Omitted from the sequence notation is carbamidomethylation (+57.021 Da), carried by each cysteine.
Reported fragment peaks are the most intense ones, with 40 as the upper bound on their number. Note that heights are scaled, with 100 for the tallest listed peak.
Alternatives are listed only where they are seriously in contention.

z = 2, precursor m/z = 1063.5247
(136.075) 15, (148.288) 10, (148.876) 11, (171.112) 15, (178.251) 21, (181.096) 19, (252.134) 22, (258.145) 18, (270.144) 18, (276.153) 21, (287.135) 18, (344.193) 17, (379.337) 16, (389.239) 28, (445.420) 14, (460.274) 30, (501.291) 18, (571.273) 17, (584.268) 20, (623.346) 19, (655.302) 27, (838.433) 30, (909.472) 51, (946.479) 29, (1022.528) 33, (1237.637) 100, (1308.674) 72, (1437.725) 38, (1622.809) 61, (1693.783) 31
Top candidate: YAPTAGQEASQLASQYALEK
Conf.: 99%
Intensity explained: 70% | Cleavages seen: 11 of 19 | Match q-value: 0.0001 | Source protein: Pyruvate dehydrogenase E1 component subunit alpha (pdhA, P60089) | Location: 77-96 | Peptide ends: one end was not made by the enzyme | Order not shown by the fragments: Y1-A2, P3-A5, G6-Q7, S10-L12, S14-Q15, E19-K20
What each peak is: 276.153 = y2; 389.239 = y3; 460.274 = y4; 623.346 = y5; 838.433 = y7; 909.472 = y8; 1237.637 = y11; 1308.674 = y12; 1437.725 = y13; 1622.809 = y15; 946.479 = y18++; 258.145 = y2-H2O; 252.134 = internal APT-H2O; 270.144 = internal APT; 287.135 = internal ASQ; 584.268 = internal PTAGQE; 136.075 = Y immonium

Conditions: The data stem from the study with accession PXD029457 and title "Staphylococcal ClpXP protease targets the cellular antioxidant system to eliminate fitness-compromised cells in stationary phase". Organism of origin: Staphylococcus aureus. The study asks how Staphylococcus aureus maintains population fitness in stationary phase after growth with excess glucose, proposing that acetate-induced protein damage triggers ClpXP-dependent cell death by degrading antioxidant capacity. Proteomes of a clpP mutant and wild type were compared in stationary phase, with three biological replicates per group. Peptides were produced with trypsin as the protease. These spectra were measured on Orbitrap Fusion Lumos.